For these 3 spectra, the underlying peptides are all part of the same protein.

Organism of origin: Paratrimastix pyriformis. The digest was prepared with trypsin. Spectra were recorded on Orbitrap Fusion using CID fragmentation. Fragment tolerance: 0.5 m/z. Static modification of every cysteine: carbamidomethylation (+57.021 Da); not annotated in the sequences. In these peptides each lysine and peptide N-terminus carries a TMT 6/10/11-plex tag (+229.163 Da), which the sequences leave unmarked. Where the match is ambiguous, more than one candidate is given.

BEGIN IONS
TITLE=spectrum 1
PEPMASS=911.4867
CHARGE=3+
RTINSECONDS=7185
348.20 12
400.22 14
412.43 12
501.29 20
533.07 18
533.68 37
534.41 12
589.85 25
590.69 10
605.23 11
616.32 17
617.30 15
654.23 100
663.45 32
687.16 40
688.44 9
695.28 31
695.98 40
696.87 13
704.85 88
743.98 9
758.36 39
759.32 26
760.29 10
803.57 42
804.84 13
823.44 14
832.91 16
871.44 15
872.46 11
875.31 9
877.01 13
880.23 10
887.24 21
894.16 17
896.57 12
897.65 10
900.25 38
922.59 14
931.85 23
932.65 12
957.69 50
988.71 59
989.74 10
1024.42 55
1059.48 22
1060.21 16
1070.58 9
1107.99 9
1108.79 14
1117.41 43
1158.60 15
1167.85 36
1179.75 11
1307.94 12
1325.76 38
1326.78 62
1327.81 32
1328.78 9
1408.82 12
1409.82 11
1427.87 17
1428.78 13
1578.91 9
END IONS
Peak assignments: y3 = 400.22, y4 = 501.29, y5 = 616.32, y6 = 687.16, y7 = 758.36, y8 = 871.44, y10 = 1070.58, y13 = 1325.76, y13 2+ = 663.45, b5 = 823.44, b5 2+ = 412.43, b7 2+ = 533.68, b8 2+ = 589.85, b15 2+ = 931.85, b18 2+ = 1059.48, b11-H2O 2+ = 743.98, b15-H2O 2+ = 922.59, b10 2+ or y14-H2O 2+ = 704.85
Call: DVLHELELQTPASQAIAADTPQR - almost certain, 99%

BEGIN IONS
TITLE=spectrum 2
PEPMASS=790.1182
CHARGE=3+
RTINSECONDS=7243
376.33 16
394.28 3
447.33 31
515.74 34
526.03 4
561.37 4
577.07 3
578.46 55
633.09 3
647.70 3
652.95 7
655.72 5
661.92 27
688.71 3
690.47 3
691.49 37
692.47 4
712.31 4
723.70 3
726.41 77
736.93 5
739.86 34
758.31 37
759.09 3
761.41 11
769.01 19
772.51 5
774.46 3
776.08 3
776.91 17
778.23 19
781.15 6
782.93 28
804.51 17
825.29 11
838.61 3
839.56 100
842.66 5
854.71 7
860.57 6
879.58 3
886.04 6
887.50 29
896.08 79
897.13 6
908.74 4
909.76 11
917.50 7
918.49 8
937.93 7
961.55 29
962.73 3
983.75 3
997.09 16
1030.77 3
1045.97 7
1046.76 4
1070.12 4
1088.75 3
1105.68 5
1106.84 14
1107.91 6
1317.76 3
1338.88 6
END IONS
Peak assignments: y1 = 376.33, y2 = 447.33, y3 = 578.46, y4 = 691.49, y5 = 804.51, y9 = 1338.88, b5 = 1030.77, b5 2+ = 515.74, b7 2+ = 661.92, b8 2+ = 726.41, b10 2+ = 839.56, b11 2+ = 896.08, b12 2+ = 961.55, b13 2+ = 997.09, y3-NH3 = 561.37, y4 13C = 692.47
Call: AKEQDYEELLLMAK - almost certain, 99%

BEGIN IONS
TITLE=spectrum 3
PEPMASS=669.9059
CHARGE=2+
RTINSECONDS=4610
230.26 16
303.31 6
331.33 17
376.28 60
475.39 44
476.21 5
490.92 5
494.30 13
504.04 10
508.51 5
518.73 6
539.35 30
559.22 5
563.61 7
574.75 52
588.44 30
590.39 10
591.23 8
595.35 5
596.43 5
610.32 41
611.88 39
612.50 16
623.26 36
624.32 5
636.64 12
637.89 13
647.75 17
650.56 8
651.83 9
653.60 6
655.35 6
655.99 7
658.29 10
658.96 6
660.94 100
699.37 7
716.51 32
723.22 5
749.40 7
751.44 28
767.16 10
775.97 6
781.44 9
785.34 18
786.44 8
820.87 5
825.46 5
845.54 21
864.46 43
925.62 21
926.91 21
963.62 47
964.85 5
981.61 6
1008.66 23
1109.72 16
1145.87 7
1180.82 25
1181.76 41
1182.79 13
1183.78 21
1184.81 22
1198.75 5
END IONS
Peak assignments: y1 = 376.28, y2 = 475.39, y3 = 588.44, y4 = 716.51, y5 = 845.54, y6 = 1008.66, b1 = 331.33, b2 = 494.30, b3 = 623.26, b4 = 751.44, b5 = 864.46, b6 = 963.62, a1 = 303.31, a3 = 595.35, precursor-H2O 2+ = 660.94, b3 13C = 624.32
Call: TYEQIVK - almost certain, 99%

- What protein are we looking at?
  ODAD1 central coiled coil region domain-containing protein (PAPYR_2210, A0ABQ8UTX8).

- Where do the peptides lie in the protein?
  DVLHELELQTPASQAIAADTPQR (136-158), TYEQIVK (184-190), AKEQDYEELLLMAK (224-237).

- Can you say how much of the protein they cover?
  That is 44 of 645 residues, so 7%.